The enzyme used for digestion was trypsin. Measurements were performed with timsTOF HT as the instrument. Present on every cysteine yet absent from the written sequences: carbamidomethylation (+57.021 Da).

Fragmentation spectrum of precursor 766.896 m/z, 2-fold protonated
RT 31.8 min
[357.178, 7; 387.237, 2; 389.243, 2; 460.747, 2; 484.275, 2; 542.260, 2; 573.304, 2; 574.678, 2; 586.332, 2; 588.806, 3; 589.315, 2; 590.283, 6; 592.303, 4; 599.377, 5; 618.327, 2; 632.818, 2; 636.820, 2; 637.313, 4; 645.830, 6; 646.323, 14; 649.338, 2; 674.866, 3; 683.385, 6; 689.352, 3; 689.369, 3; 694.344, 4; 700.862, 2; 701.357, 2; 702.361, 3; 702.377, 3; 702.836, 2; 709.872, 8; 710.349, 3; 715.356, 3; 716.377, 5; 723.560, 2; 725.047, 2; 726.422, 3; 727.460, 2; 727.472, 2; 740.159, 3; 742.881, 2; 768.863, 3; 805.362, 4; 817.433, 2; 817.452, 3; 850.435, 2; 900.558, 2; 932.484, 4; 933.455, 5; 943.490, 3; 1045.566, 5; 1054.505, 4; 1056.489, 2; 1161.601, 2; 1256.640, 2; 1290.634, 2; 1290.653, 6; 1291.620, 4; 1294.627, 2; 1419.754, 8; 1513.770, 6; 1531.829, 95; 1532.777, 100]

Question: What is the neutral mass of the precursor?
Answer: That works out to 1531.777 Da: (m/z − 1.00728) × 2.

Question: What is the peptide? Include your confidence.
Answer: IQDMIDKVAASDAR
Confidence in the match: 0.99

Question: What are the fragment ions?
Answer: parent+ = 1532.777, y12++ = 646.323, b3+ = 357.178, y6+ = 590.283, y10+ = 1045.566, y12-H2O++ = 637.313, y12+ = 1291.620, y9+ = 932.484, y7+ = 689.352, y11++ = 588.806, y8+ = 817.452, y13++ = 710.349, b8+ = 943.490, y13-H2O++ = 701.357

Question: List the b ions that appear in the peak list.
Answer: b3 and b8.

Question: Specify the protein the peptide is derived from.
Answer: Sigma-54-dependent Fis family transcriptional regulator (D1631_10315, A0A3M7TFD0), residues 158 to 171.